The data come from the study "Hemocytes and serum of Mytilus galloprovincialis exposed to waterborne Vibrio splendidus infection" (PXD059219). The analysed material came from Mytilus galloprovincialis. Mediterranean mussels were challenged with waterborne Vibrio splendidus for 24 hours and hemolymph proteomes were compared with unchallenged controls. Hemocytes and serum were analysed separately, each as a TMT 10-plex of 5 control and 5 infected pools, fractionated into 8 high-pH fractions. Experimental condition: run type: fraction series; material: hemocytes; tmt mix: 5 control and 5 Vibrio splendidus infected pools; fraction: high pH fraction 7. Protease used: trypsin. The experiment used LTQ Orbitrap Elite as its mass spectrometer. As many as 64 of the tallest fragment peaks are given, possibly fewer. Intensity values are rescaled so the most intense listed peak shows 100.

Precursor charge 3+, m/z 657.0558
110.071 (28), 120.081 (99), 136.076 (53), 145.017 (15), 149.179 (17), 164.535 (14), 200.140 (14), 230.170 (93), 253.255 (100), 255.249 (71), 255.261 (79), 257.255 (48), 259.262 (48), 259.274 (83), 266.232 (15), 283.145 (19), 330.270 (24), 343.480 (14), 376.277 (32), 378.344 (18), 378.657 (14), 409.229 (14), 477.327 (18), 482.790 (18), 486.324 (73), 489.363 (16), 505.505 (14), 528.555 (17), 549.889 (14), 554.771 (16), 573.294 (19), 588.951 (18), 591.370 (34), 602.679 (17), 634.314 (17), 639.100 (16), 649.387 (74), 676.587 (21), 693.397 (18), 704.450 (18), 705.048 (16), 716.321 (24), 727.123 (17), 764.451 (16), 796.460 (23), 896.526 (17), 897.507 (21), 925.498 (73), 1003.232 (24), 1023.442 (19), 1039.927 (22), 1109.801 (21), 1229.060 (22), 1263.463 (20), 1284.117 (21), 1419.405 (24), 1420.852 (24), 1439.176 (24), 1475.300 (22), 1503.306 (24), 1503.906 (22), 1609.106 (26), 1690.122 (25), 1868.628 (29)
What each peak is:
m/z 376.28: y1 +K(tmt)
m/z 477.33: y2 +T
m/z 591.37: y3 +N
m/z 704.45: y4 +I
m/z 486.32: b2 +K(tmt)Q
m/z 649.39: b3 +Y
m/z 796.46: b4 +F
m/z 925.50: b5 +E
m/z 330.27: a1
m/z 897.51: a5
m/z 120.08: F immonium
m/z 136.08: Y immonium
m/z 230.17: tag ion
Peptide call: K(tmt)QYFEIININTK(tmt)
Conf.: good
Elemental formula: C86[13C]8H151N19[15N]2O24
Monoisotopic mass: 1968.1450 Da
Error: +0.3 ppm
Bonds covered: 8 of 11
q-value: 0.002
From protein: Uncharacterized protein (MGAL_10B094132, A0A8B6BQZ4)
Protein's organism: Mytilus galloprovincialis
Measured neutral mass: 1968.146 Da